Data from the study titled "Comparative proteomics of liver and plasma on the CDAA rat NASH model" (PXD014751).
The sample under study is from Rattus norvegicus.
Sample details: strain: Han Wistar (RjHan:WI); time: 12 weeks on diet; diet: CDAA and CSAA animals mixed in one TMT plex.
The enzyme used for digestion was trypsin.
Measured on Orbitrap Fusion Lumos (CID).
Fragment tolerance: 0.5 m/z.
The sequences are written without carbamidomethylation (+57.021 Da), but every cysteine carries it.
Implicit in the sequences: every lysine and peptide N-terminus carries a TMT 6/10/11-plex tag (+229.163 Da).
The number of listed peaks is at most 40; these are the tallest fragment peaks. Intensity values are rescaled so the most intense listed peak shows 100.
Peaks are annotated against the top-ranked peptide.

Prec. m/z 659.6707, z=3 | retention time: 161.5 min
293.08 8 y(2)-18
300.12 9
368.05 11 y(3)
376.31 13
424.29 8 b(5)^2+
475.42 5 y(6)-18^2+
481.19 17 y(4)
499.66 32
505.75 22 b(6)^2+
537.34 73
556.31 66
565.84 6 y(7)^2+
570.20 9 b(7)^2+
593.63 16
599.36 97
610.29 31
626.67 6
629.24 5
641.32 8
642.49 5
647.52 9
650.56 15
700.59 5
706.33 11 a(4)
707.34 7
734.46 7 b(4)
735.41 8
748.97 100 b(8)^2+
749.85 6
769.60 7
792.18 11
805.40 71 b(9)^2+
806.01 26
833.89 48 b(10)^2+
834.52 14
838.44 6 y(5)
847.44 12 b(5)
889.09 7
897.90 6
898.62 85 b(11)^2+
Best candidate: TNCELYEKLGEY - 99%
Formula: C82[13C]8H139N17[15N]2O28S | Precursor error: -3.2 ppm | Matched intensity: 47% | Bonds covered: 8 of 11 | From protein: Albumin (Alb, P02770) | Position in protein: 414-425 | Measured neutral mass: 1975.990 Da | Termini: one end was not made by the enzyme | Order not fixed by the main ion series: T1-E4